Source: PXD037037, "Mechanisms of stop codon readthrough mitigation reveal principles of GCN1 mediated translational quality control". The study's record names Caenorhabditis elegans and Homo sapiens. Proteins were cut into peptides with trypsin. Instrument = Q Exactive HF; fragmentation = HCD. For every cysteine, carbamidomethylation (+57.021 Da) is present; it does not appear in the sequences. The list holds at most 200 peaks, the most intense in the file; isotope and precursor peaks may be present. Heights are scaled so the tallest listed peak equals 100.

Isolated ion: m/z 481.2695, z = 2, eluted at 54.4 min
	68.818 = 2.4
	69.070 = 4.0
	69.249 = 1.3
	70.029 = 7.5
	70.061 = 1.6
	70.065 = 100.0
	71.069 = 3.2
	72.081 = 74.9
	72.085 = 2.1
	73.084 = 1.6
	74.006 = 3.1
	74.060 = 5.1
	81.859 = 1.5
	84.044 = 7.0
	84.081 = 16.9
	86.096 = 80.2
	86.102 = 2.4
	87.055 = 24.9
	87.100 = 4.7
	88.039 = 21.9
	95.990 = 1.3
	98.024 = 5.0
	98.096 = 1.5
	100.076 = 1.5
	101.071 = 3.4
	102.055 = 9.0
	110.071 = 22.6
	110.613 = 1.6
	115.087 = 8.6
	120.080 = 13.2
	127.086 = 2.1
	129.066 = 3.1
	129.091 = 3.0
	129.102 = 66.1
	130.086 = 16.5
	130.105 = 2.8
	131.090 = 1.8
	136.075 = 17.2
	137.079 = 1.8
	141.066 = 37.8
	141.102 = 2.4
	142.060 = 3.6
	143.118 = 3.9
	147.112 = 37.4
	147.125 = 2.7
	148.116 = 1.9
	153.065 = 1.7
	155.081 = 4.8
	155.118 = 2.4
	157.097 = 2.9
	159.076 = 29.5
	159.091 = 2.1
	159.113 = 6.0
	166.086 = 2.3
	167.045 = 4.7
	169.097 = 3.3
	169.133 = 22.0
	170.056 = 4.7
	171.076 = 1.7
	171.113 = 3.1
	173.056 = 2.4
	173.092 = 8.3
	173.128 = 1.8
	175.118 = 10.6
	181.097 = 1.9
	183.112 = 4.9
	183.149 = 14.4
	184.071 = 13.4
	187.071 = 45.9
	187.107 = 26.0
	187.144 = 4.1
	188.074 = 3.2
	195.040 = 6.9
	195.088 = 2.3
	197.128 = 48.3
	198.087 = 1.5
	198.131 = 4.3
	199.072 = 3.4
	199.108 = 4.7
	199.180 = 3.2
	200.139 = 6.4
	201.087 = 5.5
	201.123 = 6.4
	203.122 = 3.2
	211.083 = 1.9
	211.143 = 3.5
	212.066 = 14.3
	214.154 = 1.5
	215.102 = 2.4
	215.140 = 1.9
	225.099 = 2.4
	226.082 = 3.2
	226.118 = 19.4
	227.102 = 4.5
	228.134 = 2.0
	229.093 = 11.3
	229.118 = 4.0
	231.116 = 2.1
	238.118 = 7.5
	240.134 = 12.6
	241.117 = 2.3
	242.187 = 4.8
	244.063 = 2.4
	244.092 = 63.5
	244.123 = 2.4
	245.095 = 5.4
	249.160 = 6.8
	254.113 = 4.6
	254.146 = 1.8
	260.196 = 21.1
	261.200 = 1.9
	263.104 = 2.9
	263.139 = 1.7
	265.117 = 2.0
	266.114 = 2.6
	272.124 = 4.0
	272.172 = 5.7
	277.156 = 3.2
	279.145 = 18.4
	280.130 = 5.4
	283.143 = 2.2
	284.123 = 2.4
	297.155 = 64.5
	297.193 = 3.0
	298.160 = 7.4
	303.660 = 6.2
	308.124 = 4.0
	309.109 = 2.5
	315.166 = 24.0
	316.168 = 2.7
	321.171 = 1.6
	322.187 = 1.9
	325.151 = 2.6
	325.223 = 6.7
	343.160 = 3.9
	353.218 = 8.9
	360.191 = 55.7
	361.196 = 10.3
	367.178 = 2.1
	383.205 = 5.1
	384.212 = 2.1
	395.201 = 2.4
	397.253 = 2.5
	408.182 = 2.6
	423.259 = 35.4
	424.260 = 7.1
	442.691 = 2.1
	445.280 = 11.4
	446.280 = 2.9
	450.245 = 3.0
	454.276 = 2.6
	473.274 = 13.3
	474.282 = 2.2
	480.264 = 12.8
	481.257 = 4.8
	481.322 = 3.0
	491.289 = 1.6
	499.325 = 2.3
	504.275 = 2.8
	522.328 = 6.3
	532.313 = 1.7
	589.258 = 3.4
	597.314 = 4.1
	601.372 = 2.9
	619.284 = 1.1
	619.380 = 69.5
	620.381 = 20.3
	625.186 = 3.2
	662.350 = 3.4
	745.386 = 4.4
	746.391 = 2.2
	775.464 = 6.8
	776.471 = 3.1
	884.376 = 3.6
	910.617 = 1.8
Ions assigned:
y1+ +K 147.112
y2+ +L 260.196
y3+ +Y 423.259
y4+ +V 522.328
y5+ +P 619.380
y7+ +GV 775.464
b2+ +AD 187.071
b3+ +G 244.092
b4+ +V 343.160
y1-H2O+ 129.102
y1-NH3+ 130.086
y2-H2O+ 242.187
b3-H2O+ 226.082
b4-H2O+ 325.151
a2+ 159.076
a4+ 315.166
internal-GV 157.097
internal-VP-CO 169.133
internal-DG 173.056
internal-VP 197.128
internal-YL-CO 249.160
internal-VY 263.139
internal-DGV 272.124
internal-YL 277.156
internal-GVPV 353.218
internal-PVY 360.191
internal-PVYL 473.274
immonium P 70.065
immonium V 72.081
immonium K-NH3 84.081
immonium L/I 86.096
immonium D 88.039
immonium Y 136.075
immonium P 13C 71.069
immonium V 13C 73.084
immonium L/I 13C 87.100
y1-H2O+ 13C 130.105
y1-NH3+ 13C 131.090
immonium Y 13C 137.079
y1+ 13C 148.116
b2+ 13C 188.074
internal-VP 13C 198.131
b3+ 13C 245.095
y2+ 13C 261.200
a4+ 13C 316.168
internal-PVY 13C 361.196
y3+ 13C 424.260
internal-PVYL 13C 474.282
y5+ 13C 620.381
y7+ 13C 776.471
Interpretation: ADGVPVYLK
Match probability: 99%
Not ruled out: none in contention
Modified residues: none
Formula: C45H72N10O13
Theoretical neutral mass: 960.5280 Da
Precursor mass error: -3.7 ppm
Bonds covered: 7 of 8
Protein match: Cytochrome c oxidase subunit 7A2-like, mitochondrial (COX7A2L, O14548)
Species: Homo sapiens